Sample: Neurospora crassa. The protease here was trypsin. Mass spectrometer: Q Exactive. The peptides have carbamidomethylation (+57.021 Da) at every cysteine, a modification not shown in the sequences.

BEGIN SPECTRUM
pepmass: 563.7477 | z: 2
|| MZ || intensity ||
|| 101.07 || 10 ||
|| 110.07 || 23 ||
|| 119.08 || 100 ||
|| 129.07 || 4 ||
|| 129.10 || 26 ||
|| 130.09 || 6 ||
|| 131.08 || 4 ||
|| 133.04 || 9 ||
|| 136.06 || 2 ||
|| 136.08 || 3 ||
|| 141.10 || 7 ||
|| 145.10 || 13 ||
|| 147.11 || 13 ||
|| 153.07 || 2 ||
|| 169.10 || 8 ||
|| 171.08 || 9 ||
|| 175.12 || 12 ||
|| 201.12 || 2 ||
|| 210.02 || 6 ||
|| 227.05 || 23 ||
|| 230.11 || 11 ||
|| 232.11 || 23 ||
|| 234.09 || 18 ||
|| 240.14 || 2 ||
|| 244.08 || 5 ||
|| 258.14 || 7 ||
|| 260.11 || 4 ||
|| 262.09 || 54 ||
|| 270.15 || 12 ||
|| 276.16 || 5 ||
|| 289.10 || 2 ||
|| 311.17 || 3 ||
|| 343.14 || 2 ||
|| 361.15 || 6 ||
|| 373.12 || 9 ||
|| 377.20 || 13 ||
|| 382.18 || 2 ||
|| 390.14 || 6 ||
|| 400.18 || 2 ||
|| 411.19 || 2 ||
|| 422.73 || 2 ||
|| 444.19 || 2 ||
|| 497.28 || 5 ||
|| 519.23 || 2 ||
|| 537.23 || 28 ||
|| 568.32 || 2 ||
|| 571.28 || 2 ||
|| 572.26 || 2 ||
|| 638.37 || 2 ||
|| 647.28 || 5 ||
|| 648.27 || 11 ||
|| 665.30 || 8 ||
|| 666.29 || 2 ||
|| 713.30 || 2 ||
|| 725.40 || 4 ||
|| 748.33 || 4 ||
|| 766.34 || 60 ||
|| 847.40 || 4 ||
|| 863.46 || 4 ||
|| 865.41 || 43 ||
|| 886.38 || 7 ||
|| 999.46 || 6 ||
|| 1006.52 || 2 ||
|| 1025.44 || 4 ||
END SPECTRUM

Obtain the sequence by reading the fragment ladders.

Given a precursor m/z of 563.7477 and a charge of 2+, the neutral mass equals 1125.481 Da.

y ions read from the C-terminal end; the starting point is water plus a proton (19.018):
y1 147.11: +128.09 = K
y2 276.16: +129.05 = E
y3 377.20: +101.04 = T
y4 537.23: +160.03 = C(+57.02)
y5 665.30: +128.07 = Q
y6 766.34: +101.04 = T
y7 865.41: +99.07 = V
y8 1025.44: +160.03 = C(+57.02)
Between the last y ion and the whole peptide (MH+): 101.05 = T

Here is the b series, read from the N-terminus and starting from a proton (1.007):
b2 262.09: +261.08 = a mass that would fit C(+57.02) + T, or M(+15.99) + N
b3 361.15: +99.06 = V

Match: TCVTQCTEK, calculated mass 1125.479 Da.

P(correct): 99%
Ion assignments: 101.07 Imm-Q; 129.10 y1-H2O; 130.09 y1-NH3; 133.04 Imm-C(cam); 147.11 y1; 201.12 int(VT); 230.11 int(TQ); 232.11 int(CV-CO); 234.09 a2; 244.08 b2-H2O; 258.14 y2-H2O; 260.11 int(CV); 262.09 b2; 276.16 y2; 289.10 int(QC); 343.14 b3-H2O; 361.15 b3; 377.20 y3; 390.14 int(TQC); 444.19 b4-H2O; 519.23 y4-H2O; 537.23 y4; 647.28 y5-H2O; 648.27 y5-NH3; 665.30 y5; 748.33 y6-H2O; 766.34 y6; 847.40 y7-H2O; 865.41 y7; 1025.44 y8